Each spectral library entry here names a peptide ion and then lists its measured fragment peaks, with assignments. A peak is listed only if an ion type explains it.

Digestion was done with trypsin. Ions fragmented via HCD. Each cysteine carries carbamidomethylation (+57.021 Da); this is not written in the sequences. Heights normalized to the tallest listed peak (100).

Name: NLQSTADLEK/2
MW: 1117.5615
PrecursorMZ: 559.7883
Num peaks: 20
147.112 14 y1
200.139 100 a2
211.107 2 b2-NH3
228.133 27 b2
258.145 14 y2-H2O
276.154 14 y2
300.153 3 int ADL
338.180 3 b3-H2O
356.192 6 b3
375.150 3 int STAD
389.239 17 y3
437.220 6 y8-H2O++
504.268 10 y4
575.305 12 y5
658.333 3 y6-H2O
676.349 16 y6
763.382 61 y7
873.437 13 y8-H2O
874.413 43 y8-NH3
891.444 24 y8
Assignment confidence: very high

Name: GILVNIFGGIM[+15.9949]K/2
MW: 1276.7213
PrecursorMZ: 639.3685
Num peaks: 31
143.118 53 a2
147.112 9 y1
171.113 88 b2
185.165 43 int LV-CO
199.180 3 int IL-CO
200.140 9 int NI-CO
213.159 17 int LV
214.118 16 int VN
227.176 5 int IL
228.134 21 int NI
230.150 9 y2-CH4SO
276.138 4 y2-H2O
284.196 100 b3
294.148 37 y2
327.202 32 int LVN
355.270 5 a4
375.205 7 int NIF
383.265 7 b4
400.256 6 y4-CH4SO
407.235 6 y3
457.275 29 y5-CH4SO
464.253 17 y4
521.274 70 y5
604.343 52 y6-CH4SO
668.343 95 y6
717.431 16 y7-CH4SO
831.472 71 y8-CH4SO
895.468 88 y8
930.533 28 y9-CH4SO
994.535 44 y9
1107.620 8 y10
Assignment confidence: very high

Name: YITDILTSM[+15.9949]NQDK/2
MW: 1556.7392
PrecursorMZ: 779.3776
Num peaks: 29
147.112 7 y1
217.081 7 int TD
249.160 100 a2
262.139 5 y2
277.155 35 b2
302.171 4 int LTS
312.153 4 int ITD-H2O
330.165 26 int ITD
378.203 5 b3
443.251 11 int ITDI
493.229 32 b4
504.241 15 y4
587.281 6 y5-CH4SO
588.301 5 b5-H2O
606.319 5 b5
651.277 13 y5
674.310 15 y6-CH4SO
738.306 28 y6
770.363 4 p-H2O++
775.353 27 y7-CH4SO
839.354 58 y7
888.446 27 y8-CH4SO
952.442 54 y8
1001.522 12 y9-CH4SO
1065.527 4 y9
1066.521 5 y9 isotope
1180.547 11 y10
1217.605 32 y11-CH4SO
1281.597 33 y11
Assignment confidence: very high

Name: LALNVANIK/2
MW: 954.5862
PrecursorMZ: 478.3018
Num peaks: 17
147.113 16 y1
157.134 40 a2
185.128 38 b2
260.196 12 y2
285.155 6 int NVA
299.171 9 int ALN
327.202 3 int LNV
357.215 4 y3-NH3
374.241 12 y3
398.239 4 int ALNV
399.198 5 int NVAN
445.276 35 y4
544.346 25 y5
564.350 100 b6-H2O
641.364 10 y6-NH3
658.386 40 y6
771.475 38 y7
Assignment confidence: high

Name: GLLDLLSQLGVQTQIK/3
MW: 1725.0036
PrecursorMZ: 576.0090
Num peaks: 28
143.118 42 a2
147.113 7 y1
171.113 19 b2
201.123 18 int LS
216.098 13 int SQ
228.134 3 int VQ
229.118 26 int LD
230.114 6 int QT
260.198 7 y2
284.193 3 b3
285.156 5 int GVQ
329.181 7 int LSQ
342.203 22 int LLD
358.171 3 int QTQ
371.228 4 y3-NH3
386.204 5 int SQLG
399.224 18 b4
489.302 23 y4
499.289 5 y9-NH3++
512.308 16 b5
599.350 13 y5-H2O
600.337 15 y5-NH3
617.363 32 y5
625.397 5 b6
716.433 21 y6
773.451 100 y7
886.536 34 y8
1101.638 15 y10
Assignment confidence: very high